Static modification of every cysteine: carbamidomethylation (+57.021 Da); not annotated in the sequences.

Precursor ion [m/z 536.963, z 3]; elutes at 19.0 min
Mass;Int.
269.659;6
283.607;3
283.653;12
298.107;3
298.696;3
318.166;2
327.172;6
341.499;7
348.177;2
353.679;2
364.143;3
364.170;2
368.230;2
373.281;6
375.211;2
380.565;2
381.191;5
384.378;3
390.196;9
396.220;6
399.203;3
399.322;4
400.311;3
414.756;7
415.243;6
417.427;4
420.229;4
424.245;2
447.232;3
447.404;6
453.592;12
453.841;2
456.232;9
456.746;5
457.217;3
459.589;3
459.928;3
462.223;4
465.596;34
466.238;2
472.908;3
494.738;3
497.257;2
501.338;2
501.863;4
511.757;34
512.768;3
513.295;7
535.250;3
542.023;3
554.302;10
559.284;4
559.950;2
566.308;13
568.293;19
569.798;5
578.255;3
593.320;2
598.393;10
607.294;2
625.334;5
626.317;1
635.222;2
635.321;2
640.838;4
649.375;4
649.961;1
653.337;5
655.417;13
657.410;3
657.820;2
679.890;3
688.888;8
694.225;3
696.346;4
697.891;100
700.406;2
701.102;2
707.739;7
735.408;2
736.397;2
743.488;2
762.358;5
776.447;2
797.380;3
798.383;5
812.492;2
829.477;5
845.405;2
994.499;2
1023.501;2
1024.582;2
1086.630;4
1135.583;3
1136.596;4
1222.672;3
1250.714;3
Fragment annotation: 373.281 (y3 +ILK) | 501.338 (y4 +Q) | 598.393 (y5 +P) | 655.417 (y6 +G) | 829.477 (y8 +SS) | 415.243 (y8(2+)) | 697.891 (y14(2+)) | 465.596 (y14(3+)) | 688.888 (y14-H2O(2+)) | 566.308 (int. PGRSPA)
Match: DVPGRSPASSGPQILK - probable
Molecular formula: C69H117N21O23
Monoisotopic mass: 1607.8631 Da
Matched intensity: 35%
Backbone bonds with an ion: 6 of 15
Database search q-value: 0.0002

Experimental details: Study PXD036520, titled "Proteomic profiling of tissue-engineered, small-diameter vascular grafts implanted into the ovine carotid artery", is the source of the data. Biological source: Ovis aries. Cleaved with trypsin. Data acquired on timsTOF Pro.